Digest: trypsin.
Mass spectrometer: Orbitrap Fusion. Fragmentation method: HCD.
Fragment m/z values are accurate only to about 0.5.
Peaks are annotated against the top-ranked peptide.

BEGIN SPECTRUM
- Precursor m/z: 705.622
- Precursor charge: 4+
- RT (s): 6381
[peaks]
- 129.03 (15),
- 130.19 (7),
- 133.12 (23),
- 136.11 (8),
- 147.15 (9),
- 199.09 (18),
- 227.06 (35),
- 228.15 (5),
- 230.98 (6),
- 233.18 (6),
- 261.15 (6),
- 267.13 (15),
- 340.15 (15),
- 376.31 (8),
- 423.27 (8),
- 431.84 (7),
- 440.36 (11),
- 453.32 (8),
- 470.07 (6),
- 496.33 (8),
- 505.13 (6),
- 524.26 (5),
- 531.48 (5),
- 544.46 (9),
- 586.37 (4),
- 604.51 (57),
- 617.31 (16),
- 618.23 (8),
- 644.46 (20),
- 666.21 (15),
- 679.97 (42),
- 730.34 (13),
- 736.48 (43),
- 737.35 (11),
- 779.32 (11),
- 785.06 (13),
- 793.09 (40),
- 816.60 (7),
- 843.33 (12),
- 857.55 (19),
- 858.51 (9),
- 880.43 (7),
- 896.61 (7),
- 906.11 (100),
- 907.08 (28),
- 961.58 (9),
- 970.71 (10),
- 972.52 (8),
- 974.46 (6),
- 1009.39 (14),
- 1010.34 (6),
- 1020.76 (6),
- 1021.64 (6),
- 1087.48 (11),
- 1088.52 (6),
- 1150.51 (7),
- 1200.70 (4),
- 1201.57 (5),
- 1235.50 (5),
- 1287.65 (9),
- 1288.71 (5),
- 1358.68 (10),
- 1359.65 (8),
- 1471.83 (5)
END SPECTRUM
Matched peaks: 147.15 = y1 | 617.31 = y5 | 730.34 = y6 | 843.33 = y7 | 972.52 = y8 | 1087.48 = y9 | 544.46 = y9(2+) | 1200.70 = y10 | 1287.65 = y11 | 644.46 = y11(2+) | 1358.68 = y12 | 679.97 = y12(2+) | 1471.83 = y13 | 736.48 = y13(2+) | 793.09 = y14(2+) | 857.55 = y15(2+) | 906.11 = y16(2+) | 604.51 = y16(3+) | 970.71 = y17(2+) | 423.27 = b3 | 666.21 = b5 | 779.32 = b6 | 880.43 = b7 | 1009.39 = b8 | 505.13 = b8(2+) | 1235.50 = b10 | 129.03 = y1-18 | 961.58 = y17-18(2+) | 496.33 = b8-18(2+) | 267.13 = a2 | 524.26 = a4 | 136.11 = Y immonium | 1010.34 = b8 13C | 1288.71 = y11 13C | 1359.65 = y12 13C
Candidate: MYKENITEPEILASLDELIGRWAK
Probability correct: 99%
Alternative assignments: n/a
Mods: none
Chemical formula: C127H203N31O39S
Intensity explained: 67%
Backbone bonds with an ion: 17 of 23
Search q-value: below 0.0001
Measured neutral mass: 2818.459 Da
Residues whose order the peaks leave open: M1-K3, E4-N5, G20-A23